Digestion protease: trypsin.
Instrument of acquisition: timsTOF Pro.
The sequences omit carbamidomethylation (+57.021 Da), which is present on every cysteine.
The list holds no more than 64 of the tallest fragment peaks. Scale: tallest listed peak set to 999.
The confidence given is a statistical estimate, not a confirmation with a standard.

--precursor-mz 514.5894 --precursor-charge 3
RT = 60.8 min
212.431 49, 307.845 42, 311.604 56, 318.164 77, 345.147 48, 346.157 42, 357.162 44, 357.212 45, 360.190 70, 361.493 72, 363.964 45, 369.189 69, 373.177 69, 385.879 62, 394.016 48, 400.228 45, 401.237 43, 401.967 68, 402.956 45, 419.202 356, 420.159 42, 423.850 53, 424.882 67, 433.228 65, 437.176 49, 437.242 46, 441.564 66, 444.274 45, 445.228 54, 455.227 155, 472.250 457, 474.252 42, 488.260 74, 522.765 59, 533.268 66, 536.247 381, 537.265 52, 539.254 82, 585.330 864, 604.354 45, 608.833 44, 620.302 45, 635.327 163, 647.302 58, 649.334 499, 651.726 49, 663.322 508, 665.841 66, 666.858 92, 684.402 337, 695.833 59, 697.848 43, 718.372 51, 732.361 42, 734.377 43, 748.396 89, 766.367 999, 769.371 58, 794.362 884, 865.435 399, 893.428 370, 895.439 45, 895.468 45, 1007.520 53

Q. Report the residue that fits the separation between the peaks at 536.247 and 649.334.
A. The gap equals 113.087 and corresponds to leucine or isoleucine (L/I), which has a residue mass of 113.084.

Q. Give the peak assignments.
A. DRP internal at 369.189 | b3 at 419.202 | y3 at 437.176 | y4-CH4SO at 472.250 | y4 at 536.247 | y5-CH4SO at 585.330 | a5 at 635.327 | y5 at 649.334 | b5 at 663.322 | y6-CH4SO at 684.402 | y11(2+) at 697.848 | y6 at 748.396 | a6 at 766.367 | b6 at 794.362 | a7 at 865.435 | b7 at 893.428

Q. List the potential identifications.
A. FDRPFMVIVM(ox)DR [firm, 99%]

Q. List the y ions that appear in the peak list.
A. y3, y4, y5, y6 and y11.

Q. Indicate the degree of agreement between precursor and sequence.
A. From the calculated m/z, 514.5916, an error of -4.3 ppm follows.